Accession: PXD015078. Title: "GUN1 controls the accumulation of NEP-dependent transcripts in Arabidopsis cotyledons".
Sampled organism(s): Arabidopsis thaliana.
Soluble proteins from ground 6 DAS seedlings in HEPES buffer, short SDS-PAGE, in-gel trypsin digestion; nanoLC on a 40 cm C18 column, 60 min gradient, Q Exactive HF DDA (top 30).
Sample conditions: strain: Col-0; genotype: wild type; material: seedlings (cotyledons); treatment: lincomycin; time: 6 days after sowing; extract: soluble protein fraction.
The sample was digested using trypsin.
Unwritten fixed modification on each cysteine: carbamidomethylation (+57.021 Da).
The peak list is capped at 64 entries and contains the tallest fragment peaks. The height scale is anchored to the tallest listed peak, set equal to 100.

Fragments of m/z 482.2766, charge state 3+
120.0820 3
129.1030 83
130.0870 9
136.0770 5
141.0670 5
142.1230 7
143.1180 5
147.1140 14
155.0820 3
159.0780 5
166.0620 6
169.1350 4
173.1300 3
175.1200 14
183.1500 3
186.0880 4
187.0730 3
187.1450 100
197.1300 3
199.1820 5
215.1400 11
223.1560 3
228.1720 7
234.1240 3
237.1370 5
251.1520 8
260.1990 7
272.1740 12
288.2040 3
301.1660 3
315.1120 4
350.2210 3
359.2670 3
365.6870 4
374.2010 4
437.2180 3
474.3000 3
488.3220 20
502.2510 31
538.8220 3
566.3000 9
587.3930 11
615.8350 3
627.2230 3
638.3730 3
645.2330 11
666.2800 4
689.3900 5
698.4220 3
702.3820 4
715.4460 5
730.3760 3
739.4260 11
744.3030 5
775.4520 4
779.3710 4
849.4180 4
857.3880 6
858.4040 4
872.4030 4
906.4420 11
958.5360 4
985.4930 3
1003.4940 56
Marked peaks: 175.1200 (y(1)), 223.1560 (a(2)), 251.1520 (b(2)), 288.2040 (y(2)), 301.1660 (b(5)^2), 350.2210 (b(3)), 365.6870 (b(6)^2), 488.3220 (y(4)), 587.3930 (y(5)), 698.4220 (y(6)-17), 715.4460 (y(6)), 958.5360 (y(8))
Best hit: IHVHNEQVSLIR
Assignment confidence: 90%
PTMs: none
Molecular formula: C63H105N21O18
Theoretical neutral mass: 1443.7946 Da
Matched intensity: 14%
Backbone bonds with an ion: 9 of 11
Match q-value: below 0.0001
Order not shown by the fragments: I1-H2, S9-L10